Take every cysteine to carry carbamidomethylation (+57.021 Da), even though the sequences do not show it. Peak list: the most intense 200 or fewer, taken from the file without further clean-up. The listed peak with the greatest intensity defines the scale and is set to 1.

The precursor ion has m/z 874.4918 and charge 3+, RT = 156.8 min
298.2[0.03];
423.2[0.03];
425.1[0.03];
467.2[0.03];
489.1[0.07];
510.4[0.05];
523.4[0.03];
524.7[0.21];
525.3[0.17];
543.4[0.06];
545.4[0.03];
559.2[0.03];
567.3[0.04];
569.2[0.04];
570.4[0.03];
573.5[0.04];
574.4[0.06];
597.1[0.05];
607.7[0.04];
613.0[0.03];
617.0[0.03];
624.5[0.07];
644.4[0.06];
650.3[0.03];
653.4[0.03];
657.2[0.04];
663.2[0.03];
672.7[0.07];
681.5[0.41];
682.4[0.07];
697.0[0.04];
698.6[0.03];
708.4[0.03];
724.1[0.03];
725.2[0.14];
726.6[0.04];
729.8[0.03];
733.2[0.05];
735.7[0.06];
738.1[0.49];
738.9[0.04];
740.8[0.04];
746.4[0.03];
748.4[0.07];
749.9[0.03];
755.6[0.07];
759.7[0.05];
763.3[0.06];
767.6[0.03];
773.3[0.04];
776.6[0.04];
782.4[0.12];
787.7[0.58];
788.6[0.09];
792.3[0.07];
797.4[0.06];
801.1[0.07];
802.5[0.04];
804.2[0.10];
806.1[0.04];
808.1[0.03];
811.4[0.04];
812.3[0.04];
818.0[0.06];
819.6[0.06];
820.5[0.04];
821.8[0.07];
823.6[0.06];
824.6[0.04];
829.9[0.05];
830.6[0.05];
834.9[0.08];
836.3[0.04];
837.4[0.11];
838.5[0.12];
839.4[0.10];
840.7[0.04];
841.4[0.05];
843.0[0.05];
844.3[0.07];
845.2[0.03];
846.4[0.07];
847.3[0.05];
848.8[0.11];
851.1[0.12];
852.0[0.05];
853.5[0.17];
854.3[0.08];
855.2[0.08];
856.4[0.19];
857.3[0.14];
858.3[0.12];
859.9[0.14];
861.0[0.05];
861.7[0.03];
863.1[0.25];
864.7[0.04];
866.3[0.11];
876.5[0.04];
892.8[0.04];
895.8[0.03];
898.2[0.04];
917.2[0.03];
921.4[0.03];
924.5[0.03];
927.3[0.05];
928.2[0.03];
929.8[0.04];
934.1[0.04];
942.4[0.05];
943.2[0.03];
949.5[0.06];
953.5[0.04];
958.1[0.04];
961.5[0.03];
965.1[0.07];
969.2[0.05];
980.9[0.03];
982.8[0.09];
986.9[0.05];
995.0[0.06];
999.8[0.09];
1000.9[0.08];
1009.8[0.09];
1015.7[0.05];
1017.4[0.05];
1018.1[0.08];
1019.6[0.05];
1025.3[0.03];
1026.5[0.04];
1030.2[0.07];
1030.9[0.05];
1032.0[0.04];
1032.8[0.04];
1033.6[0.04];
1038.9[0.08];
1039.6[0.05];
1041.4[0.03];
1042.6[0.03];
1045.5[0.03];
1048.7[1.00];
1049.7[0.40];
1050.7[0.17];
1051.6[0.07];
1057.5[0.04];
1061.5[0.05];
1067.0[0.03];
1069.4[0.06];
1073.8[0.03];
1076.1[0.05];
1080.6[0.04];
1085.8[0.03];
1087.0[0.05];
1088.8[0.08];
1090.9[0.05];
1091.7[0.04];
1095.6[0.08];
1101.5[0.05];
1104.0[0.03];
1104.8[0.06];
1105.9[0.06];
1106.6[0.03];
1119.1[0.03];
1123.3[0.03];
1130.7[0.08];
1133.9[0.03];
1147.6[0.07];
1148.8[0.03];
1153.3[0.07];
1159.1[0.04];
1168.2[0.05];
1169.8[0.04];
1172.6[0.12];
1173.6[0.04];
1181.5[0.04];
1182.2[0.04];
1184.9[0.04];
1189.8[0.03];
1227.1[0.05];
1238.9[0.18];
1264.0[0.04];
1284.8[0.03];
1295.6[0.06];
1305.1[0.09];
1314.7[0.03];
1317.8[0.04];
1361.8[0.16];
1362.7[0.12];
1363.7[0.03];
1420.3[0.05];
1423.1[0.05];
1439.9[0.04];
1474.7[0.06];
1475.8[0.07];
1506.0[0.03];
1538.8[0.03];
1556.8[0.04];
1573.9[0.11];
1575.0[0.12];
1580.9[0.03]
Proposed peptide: LFPSQFVDVASLGLVPLLTGGSLYK
Match confidence: 99%
Modified residues: none
Mass error: +0.7 ppm
Matched intensity: 28%
Cleavages seen: 11 of 24
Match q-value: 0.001
Peptide ends: one end was not made by the enzyme
Order not shown by the fragments: L1-V9, A10-L12, P16-L17, L23-K25
What each peak is: 423.2 [y3], 510.4 [y4], 567.3 [y5], 624.5 [y6], 681.5 [b13²⁺], 725.2 [y7], 738.1 [b14²⁺], 787.7 [b15²⁺], 838.5 [y8], 999.8 [b19²⁺], 1033.6 [b9], 1048.7 [y10], 1049.7 [y10 M+1], 1317.8 [y13], 1361.8 [b13], 1362.7 [b13 M+1], 1573.9 [b15], 1575.0 [b15 M+1]

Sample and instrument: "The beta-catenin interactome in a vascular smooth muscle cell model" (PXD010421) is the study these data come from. Sample organism: Rattus norvegicus. The sample: strain: A10 (ATCC CRL-1476); material: aortic vascular smooth muscle cells; medium: high glucose DMEM with 10% fetal bovine serum; treatment: anti-beta-catenin antibody pull-down; extract: immunoprecipitate eluate. The enzyme used for digestion was trypsin. Mass spectrometer LTQ Orbitrap Elite, fragmentation CID. Fragments were measured at unit resolution, so match them within 0.5 m/z.